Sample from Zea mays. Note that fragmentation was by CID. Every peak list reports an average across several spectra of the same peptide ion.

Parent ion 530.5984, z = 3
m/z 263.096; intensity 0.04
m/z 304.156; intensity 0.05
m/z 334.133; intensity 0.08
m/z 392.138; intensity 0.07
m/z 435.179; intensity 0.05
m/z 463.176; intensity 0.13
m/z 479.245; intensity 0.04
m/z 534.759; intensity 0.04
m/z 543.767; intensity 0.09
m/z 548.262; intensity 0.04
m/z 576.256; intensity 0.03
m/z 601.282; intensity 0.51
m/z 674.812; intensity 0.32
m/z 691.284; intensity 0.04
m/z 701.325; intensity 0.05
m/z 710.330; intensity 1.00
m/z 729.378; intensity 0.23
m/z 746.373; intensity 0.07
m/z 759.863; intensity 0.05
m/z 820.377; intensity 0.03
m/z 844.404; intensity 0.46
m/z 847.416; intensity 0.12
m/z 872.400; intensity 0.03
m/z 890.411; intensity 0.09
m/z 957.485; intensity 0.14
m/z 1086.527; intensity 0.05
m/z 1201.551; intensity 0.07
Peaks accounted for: 263.096 internal-FD, 304.156 y2, 334.133 internal-AFD, 392.138 internal-FDE, 463.176 internal-AFDE, 479.245 y8^2, 534.759 y9-18^2, 543.767 y9^2, 601.282 y5, 674.812 y11^2, 701.325 y12-18^2, 710.330 y12^2, 729.378 y6, 759.863 y13^2, 844.404 y7, 957.485 y8, 1086.527 y9, 1201.551 y10
Likeliest peptide: AVAFDEIDKAPEER
ID confidence: 0.99
Mods: none
Elemental formula: C69H108N18O25
Matched intensity: 87%
Backbone bonds with an ion: 10 of 13
Order not shown by the fragments: A10-E12, E13-R14